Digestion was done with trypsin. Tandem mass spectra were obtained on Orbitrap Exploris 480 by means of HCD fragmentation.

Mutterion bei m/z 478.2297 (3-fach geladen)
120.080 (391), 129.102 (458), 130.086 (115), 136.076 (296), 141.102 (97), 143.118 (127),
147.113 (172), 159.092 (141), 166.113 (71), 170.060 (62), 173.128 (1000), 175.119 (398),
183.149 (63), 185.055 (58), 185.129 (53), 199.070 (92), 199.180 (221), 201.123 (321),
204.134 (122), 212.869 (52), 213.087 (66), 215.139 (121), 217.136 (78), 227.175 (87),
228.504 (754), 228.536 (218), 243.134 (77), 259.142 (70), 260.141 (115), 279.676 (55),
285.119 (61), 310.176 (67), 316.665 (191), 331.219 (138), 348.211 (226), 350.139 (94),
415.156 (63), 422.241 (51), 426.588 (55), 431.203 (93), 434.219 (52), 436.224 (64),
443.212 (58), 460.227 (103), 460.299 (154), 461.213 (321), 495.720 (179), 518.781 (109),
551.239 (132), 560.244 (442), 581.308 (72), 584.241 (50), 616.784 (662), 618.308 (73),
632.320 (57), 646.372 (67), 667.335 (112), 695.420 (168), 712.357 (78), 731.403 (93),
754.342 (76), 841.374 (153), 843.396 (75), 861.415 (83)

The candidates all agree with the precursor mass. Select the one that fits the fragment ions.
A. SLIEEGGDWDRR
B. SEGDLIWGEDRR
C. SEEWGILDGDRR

Option A: SLIEEGGDWDRR. The b and y ion matches total 10 for A, 5 for B and 3 for C.

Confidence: 99%
Peak identities: imm. W (159.092), y2(2+) (166.113), a2 (173.128), y1 (175.119), b2 (201.123), y4(2+) (316.665), y2 (331.219), y7(2+) (431.203), y8(2+) (495.720), y9-18(2+) (551.239), y9(2+) (560.244), y10(2+) (616.784), y4 (632.320)